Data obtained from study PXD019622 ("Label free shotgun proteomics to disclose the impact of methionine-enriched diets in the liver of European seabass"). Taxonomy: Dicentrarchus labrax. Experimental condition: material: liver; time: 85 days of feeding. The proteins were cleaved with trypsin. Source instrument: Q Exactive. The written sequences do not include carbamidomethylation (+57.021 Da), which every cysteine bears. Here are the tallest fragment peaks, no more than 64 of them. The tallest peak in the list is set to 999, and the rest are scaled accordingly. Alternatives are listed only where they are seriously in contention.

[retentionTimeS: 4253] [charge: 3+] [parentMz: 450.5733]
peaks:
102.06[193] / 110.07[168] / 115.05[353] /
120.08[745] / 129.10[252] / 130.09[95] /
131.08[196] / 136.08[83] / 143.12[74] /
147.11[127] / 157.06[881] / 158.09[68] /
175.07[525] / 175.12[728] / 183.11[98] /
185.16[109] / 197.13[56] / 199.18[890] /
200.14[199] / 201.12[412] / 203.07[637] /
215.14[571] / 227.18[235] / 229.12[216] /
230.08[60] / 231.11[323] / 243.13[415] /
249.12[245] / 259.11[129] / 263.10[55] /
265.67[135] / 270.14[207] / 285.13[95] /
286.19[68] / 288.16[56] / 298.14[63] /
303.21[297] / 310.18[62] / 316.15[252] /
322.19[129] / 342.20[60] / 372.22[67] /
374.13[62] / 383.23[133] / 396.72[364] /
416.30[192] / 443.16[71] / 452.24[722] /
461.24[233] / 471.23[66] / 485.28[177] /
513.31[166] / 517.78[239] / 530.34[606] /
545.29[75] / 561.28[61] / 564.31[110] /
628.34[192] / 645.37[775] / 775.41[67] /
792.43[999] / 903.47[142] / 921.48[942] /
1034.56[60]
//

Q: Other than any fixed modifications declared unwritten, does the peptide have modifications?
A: No.

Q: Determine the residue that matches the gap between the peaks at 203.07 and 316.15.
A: Observed difference: 113.08. Matching residue: leucine or isoleucine (L/I). Residue mass: 113.08.

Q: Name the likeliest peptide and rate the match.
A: SDLIEFDNLKR [99%]

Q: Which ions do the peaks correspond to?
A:
175.12,y1
303.21,y2
416.30,y3
530.34,y4
265.67,y4²⁺
645.37,y5
792.43,y6
396.72,y6²⁺
921.48,y7
461.24,y7²⁺
1034.56,y8
517.78,y8²⁺
203.07,b2
316.15,b3
158.09,y1-NH3
286.19,y2-NH3
200.14,y3-NH3²⁺
513.31,y4-NH3
628.34,y5-NH3
775.41,y6-NH3
903.47,y7-H2O
452.24,y7-H2O²⁺
298.14,b3-H2O
175.07,a2
288.16,a3
199.18,internal LI-CO
201.12,internal DL-CO
215.14,internal IE-CO
227.18,internal LI
229.12,internal DL
230.08,internal DN
243.13,internal IE
263.10,internal FD
342.20,internal DLI
102.06,immonium E
120.08,immonium F